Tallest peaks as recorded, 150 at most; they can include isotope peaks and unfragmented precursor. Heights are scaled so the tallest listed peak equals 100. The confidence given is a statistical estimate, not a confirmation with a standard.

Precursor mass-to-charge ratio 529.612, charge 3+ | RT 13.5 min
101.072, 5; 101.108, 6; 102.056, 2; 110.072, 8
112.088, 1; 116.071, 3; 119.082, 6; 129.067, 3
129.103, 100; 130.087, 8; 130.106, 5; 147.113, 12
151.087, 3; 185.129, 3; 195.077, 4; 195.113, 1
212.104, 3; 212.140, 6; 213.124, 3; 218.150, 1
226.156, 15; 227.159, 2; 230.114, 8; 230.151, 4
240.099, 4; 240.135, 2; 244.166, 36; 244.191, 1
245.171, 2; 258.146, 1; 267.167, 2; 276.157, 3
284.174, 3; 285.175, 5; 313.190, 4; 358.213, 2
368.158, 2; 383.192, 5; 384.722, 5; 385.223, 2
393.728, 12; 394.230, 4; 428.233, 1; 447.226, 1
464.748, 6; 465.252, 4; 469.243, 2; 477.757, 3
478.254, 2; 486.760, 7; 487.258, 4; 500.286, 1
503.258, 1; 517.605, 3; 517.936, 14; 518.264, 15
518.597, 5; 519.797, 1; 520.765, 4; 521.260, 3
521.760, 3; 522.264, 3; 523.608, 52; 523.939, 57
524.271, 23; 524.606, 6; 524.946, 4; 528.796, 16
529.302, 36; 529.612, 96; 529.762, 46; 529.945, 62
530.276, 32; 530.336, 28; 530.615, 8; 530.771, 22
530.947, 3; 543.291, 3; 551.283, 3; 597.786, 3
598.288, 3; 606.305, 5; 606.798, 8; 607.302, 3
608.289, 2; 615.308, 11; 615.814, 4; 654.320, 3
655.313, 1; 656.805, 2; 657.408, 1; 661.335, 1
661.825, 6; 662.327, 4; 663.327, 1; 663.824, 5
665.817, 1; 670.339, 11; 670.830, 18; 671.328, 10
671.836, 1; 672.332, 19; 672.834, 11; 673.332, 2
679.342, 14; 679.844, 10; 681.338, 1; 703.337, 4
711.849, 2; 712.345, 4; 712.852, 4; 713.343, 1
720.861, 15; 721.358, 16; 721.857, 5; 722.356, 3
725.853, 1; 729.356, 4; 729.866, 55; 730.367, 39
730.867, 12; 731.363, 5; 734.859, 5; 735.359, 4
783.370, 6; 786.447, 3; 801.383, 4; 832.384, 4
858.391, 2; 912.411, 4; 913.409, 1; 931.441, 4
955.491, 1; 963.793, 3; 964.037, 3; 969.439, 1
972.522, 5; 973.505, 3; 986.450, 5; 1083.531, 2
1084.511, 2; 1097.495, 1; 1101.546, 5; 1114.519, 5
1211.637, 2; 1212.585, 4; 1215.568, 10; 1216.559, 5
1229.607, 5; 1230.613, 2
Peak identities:
- y1, 147.113
- y2, 244.166
- y5, 657.408
- y6, 786.447
- y6++, 393.728
- y8, 972.522
- y8++, 486.760
- y9, 1101.546
- y9++, 551.283
- y10, 1229.607
- y11++, 679.342
- y12++, 729.866
- b2, 230.151
- b3, 358.213
- b5, 615.308
- b6, 672.332
- b7, 801.383
- b10, 1215.568
- b10++, 608.289
- b12++, 720.861
- y1-H2O, 129.103
- y1-NH3, 130.087
- y2-H2O, 226.156
- y6-H2O++, 384.722
- y8-NH3, 955.491
- y8-H2O++, 477.757
- y9-H2O, 1083.531
- y10-NH3, 1212.585
- y10-H2O++, 606.305
- y10-NH3++, 606.798
- y11-H2O++, 670.339
- y11-NH3++, 670.830
- y12-NH3++, 721.358
- b2-H2O, 212.140
- b2-NH3, 213.124
- b4-NH3, 469.243
- b5-NH3, 598.288
- b6-H2O, 654.320
- b6-NH3, 655.313
- b7-H2O, 783.370
- b8-H2O, 912.411
- b11-NH3++, 663.824
- b12-H2O++, 711.849
- b12-NH3++, 712.345
- a1, 101.108
- precursor-H2O+++, 523.608
- precursor-NH3+++, 523.939
- precursor+++, 529.612
- int. TQ-H2O, 212.104
- int. TQ, 230.114
- int. EK-H2O, 240.135
- int. EK, 258.146
- int. EREK, 543.291
- imm(Q), 101.072
- imm(E), 102.056
- imm(R-NH3), 112.088
- y1-H2O iso1, 130.106
- y2-H2O iso1, 227.159
- y2 iso1, 245.171
- y6-H2O++ iso1, 385.223
- y6++ iso1, 394.230
- y8-H2O++ iso1, 478.254
- y8++ iso1, 487.258
- precursor-NH3+++ iso1, 524.271
- precursor-NH3+++ iso2, 524.606
- precursor-NH3+++ iso3, 524.946
- precursor+++ iso1, 529.945
- precursor+++ iso2, 530.276
- precursor+++ iso3, 530.615
- y10-NH3++ iso1, 607.302
- y11-NH3++ iso1, 671.328
- y11-NH3++ iso2, 671.836
- b6 iso1, 673.332
- y11++ iso1, 679.844
- b12-NH3++ iso1, 712.852
- y12-NH3++ iso1, 721.857
- y12-NH3++ iso2, 722.356
- y12++ iso1, 730.367
- y12++ iso2, 730.867
- y12++ iso3, 731.363
- b8-H2O iso1, 913.409
- y10 iso1, 1230.613
Proposed sequence: KTQQEGEEREKPK
Posterior probability: 0.99
Mods: none; Elemental formula: C65H111N21O25; Calculated monoisotopic mass: 1585.8060 Da; Matched intensity: 72%; Backbone bonds with an ion: 11 of 12; Protein: Nucleolar protein 14 (NOP14, P78316); Residues: 175-187; Taxon: Homo sapiens; Order not shown by the fragments: R9-E10

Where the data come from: The biological source of the sample is Homo sapiens. Conditions of this sample: material: cell line; strain: A2780. Digestion of the proteins employed trypsin. Fragmentation: HCD.